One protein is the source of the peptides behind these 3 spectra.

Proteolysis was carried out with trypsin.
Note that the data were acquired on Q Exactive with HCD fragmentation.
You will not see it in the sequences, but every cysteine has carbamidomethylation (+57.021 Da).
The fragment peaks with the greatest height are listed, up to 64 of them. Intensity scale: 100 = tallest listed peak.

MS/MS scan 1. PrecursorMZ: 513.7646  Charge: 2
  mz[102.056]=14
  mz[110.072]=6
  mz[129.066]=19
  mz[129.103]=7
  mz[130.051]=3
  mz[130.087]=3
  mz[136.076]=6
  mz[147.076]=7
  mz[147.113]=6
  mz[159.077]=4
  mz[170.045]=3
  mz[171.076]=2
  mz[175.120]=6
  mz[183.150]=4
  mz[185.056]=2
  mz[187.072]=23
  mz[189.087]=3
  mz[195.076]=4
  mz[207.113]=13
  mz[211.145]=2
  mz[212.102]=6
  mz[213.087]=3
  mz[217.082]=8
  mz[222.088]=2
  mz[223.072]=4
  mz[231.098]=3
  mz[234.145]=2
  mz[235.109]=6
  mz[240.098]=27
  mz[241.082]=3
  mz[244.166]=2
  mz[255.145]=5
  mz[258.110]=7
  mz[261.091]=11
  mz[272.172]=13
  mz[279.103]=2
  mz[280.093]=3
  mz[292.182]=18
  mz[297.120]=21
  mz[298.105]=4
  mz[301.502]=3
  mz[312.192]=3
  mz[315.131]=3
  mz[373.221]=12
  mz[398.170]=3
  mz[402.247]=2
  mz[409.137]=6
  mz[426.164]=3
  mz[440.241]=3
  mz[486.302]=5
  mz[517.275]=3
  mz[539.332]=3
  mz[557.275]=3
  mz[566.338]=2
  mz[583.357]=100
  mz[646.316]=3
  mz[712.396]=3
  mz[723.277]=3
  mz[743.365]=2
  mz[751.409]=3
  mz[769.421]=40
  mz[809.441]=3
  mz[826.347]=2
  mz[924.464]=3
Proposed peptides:
* EQGEPLTPR | confident, 99%
Ion assignments:
* 583.357 = y5
* 769.421 = y7
* 240.098 = b2-H2O
* 187.072 = internal-GE
* 297.120 = b3-H2O
* 292.182 = y5²⁺
* 102.056 = a1
* 272.172 = y2
* 373.221 = y3
* 258.110 = b2
* 175.120 = y1
* 486.302 = y4
* 255.145 = y2-NH3
* 159.077 = internal-GE-CO
* 183.150 = internal-PL-CO
* 298.105 = b3-NH3
* 312.192 = internal-PLT
* 440.241 = y8-H2O²⁺
* 712.396 = y6
* 241.082 = b2-NH3
* 426.164 = b4-H2O
* 751.409 = y7-H2O
* 315.131 = b3
* 211.145 = internal-PL

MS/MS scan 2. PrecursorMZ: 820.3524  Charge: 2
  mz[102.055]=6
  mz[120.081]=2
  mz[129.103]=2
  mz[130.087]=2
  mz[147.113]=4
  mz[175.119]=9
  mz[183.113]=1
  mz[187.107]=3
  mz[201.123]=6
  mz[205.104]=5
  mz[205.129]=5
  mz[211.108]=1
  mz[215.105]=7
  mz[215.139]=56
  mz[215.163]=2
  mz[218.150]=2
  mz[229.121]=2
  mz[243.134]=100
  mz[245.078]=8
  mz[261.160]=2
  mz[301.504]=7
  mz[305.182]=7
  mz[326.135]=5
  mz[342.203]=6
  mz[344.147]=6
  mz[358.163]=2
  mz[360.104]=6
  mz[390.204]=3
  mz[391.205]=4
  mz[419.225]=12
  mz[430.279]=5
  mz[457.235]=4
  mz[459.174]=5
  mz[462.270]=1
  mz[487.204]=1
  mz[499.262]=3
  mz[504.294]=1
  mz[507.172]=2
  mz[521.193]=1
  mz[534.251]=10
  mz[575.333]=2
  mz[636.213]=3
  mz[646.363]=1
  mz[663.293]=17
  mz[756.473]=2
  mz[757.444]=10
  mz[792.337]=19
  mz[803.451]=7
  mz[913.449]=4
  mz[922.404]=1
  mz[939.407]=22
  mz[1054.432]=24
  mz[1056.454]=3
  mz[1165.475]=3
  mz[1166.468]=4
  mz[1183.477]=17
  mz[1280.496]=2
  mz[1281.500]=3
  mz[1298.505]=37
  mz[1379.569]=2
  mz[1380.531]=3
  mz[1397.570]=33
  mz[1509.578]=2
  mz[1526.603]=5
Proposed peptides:
* IEVDEDFEEDNSAK | confident, 99%
Ion assignments:
* 243.134 = b2
* 215.139 = a2
* 1298.505 = y11
* 1397.570 = y12
* 1054.432 = y9
* 939.407 = y8
* 792.337 = y7
* 663.293 = y6
* 1183.477 = y10
* 419.225 = y4
* 534.251 = y5
* 245.078 = internal-DE
* 305.182 = y3
* 344.147 = internal-EVD
* 342.203 = b3
* 360.104 = internal-DED
* 201.123 = y2-NH3
* 102.055 = Imm-E
* 1526.603 = y13
* 459.174 = internal-VDED
* 326.135 = internal-EVD-H2O
* 147.113 = y1
* 1165.475 = y10-H2O
* 1380.531 = y12-NH3
* 1281.500 = y11-H2O 13C
* 1509.578 = y13-NH3
* 1280.496 = y11-H2O
* 129.103 = y1-H2O
* 1379.569 = y12-H2O
* 120.081 = Imm-F
* 507.172 = internal-DEDF
* 218.150 = y2
* 130.087 = y1-NH3
* 229.121 = internal-EV
* 211.108 = internal-EV-H2O

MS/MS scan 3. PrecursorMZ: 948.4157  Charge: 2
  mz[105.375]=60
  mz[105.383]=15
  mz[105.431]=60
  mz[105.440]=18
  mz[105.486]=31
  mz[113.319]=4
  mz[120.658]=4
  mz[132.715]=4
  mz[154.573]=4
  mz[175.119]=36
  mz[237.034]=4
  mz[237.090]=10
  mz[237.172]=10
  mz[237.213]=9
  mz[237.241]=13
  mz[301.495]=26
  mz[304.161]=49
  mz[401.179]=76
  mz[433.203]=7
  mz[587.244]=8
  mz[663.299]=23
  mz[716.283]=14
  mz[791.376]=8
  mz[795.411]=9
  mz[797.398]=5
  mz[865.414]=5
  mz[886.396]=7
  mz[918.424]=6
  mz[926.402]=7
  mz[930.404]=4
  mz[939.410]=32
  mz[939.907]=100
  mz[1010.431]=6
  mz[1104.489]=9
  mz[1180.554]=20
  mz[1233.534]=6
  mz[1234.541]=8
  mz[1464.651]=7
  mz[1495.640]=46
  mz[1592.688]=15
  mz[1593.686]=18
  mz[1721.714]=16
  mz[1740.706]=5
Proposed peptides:
* REDGEEGIAFETEEER | confident, 99%
Ion assignments:
* 939.907 = precursor-NH3²⁺
* 401.179 = b3
* 304.161 = y2
* 1495.640 = y13
* 175.119 = y1
* 939.410 = y7
* 663.299 = y5
* 1180.554 = y10
* 1593.686 = y14-NH3
* 1721.714 = b15
* 1592.688 = b14
* 716.283 = b6
* 1104.489 = b10
* 1234.541 = b11 13C
* 587.244 = b5
* 433.203 = y3
* 886.396 = b8
* 1010.431 = y8
* 1233.534 = b11

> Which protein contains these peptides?
Pre-mRNA-splicing factor ATP-dependent RNA helicase PRP16 (DHX38, Q5ZLE8, Gallus gallus).

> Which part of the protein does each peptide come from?
REDGEEGIAFETEEER (300-315), IEVDEDFEEDNSAK (394-407), EQGEPLTPR (1214-1222).

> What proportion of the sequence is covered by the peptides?
The peptides include 39 of the 1230 residues of the protein (3%).